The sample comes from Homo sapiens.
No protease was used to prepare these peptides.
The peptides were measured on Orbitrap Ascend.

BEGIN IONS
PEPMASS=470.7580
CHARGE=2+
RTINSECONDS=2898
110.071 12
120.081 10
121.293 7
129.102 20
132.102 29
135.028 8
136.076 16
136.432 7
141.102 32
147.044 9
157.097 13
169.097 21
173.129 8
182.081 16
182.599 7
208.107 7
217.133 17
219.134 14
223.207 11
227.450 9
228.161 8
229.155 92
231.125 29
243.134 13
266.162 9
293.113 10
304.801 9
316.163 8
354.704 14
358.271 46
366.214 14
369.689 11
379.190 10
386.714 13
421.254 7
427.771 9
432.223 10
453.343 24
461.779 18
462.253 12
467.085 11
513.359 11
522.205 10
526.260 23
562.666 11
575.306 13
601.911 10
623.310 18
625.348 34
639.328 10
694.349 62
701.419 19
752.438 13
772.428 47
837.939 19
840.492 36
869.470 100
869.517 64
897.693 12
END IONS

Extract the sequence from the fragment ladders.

The precursor's neutral mass is 939.501 Da, given m/z 470.7580 and charge 2+.

Reading the y ions from the C-terminus, with water plus a proton (19.018) as the start:
y1 132.102: +113.084 = L/I
y2 229.155: +97.053 = P
y3 366.214: +137.059 = H
y5 625.348: +259.134 = maybe K + M; order not shown
y6 772.428: +147.080 = F
y7 869.470: +97.042 = P
Going from the last y ion to the whole peptide (MH+): 71.04 = A

b ions read from the N-terminal end; the starting point is a proton (1.007):
b2 169.097: +168.090 = maybe A + P; order not shown
b3 316.163: +147.066 = F
b5 575.306: +259.143 = maybe K + M; order not shown
Delta (MH+ - H2O - last b): 347.19 = an unresolved gap

Putting the steps together: APF<gap 259.143>HPL. This is not a full sequence. Each L may be isoleucine.

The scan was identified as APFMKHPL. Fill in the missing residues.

259.143 = MK (calculated 259.135)
Its calculated mass is 939.500 Da, and the precursor gives 939.501.

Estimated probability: 0.99
Interpreted peaks: 869.470 [y7+], 229.155 [y2+], 694.349 [b6-H2O+], 772.428 [y6+], 625.348 [y5+], 141.102 [a2+], 132.102 [y1+], 169.097 [b2+], 366.214 [y3+], 386.714 [y6++], 575.306 [b5+], 110.071 [Imm-H], 120.081 [Imm-F], 266.162 [internal-KH], 316.163 [b3+]